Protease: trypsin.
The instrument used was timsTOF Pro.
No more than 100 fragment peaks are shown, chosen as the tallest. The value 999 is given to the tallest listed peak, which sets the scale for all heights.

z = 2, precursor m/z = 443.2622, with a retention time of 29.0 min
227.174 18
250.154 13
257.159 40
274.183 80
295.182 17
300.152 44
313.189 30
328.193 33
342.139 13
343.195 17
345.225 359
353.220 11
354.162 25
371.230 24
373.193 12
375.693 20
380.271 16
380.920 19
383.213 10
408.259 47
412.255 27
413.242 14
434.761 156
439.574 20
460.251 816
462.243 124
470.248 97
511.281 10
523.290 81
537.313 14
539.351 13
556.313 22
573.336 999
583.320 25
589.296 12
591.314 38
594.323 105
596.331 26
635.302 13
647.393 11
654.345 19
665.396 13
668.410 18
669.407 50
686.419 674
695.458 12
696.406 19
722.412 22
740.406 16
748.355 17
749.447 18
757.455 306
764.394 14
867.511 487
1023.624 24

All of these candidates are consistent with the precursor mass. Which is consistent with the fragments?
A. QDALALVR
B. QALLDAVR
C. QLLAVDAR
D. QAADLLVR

B, QALLDAVR. Matched b and y ions stand at 2 for A, 7 for B, 2 for C and 3 for D.

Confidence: 99%
Fragment ions:
573.34 y5
460.25 y4
686.42 y6
345.23 y3
757.46 y7
594.32 b6-H2O
523.29 b5-H2O
274.18 y2
408.26 b4-H2O
257.16 y2-NH3
328.19 y3-NH3
313.19 b3
556.31 y5-NH3
227.17 internal-LL
668.41 y6-H2O
413.24 internal-ALLD